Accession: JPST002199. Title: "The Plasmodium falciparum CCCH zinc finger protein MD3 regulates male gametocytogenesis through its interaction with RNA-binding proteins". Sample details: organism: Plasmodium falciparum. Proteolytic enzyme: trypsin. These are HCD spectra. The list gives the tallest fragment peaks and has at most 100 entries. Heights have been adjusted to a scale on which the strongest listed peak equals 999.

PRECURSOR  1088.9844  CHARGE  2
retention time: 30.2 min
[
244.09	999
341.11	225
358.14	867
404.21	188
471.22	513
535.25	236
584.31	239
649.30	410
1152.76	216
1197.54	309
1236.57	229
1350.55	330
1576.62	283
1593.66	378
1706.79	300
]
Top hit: NENLLNENNMDNINMQEK
ID confidence: high
Mods: none; Elemental formula: C86H141N27O35S2; Intensity explained: 82%; Cleavages seen: 8 of 17; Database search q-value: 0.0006; Precursor neutral mass: 2175.954 Da
Peak annotations:
b2: 244.09
b3-NH3: 341.11
b3: 358.14
y3: 404.21
b4: 471.22
y4: 535.25
b5: 584.31
y5: 649.30
y11: 1350.55
y13-NH3: 1576.62
y13: 1593.66